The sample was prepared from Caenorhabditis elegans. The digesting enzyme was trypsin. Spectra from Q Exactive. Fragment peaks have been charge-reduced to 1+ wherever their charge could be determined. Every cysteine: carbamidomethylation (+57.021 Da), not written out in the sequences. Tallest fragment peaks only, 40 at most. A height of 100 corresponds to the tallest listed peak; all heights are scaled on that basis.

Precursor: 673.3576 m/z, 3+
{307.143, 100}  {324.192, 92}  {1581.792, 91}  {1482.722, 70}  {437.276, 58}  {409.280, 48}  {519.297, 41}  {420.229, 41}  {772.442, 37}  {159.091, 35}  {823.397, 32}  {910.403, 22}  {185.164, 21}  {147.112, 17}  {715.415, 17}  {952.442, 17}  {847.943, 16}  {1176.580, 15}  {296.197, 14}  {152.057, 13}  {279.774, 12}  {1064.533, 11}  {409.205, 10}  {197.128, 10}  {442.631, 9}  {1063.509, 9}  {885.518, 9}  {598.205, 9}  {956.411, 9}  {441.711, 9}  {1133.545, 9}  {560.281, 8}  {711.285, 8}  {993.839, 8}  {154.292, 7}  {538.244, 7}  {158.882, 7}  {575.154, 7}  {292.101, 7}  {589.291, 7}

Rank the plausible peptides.
[Gln->pyro-Glu]-QLVLVGDHCQLGPVVICK
ID confidence: firm

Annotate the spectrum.
| m/z | ion |
|---|---|
| 147.112 | y(1) |
| 307.143 | y(2) |
| 420.229 | y(3) |
| 519.297 | y(4) |
| 715.415 | y(6) |
| 772.442 | y(7) |
| 885.518 | y(8) |
| 1482.722 | y(13) |
| 1581.792 | y(14) |
| 847.943 | y(15)++ |
| 324.192 | b(3) |
| 437.276 | b(4) |
| 1133.545 | b(10) |
| 197.128 | a(2) |
| 296.197 | a(3) |
| 409.280 | a(4) |

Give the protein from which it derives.
Regulator of nonsense transcripts 1 (smg-2, O76512), residues 630 to 647.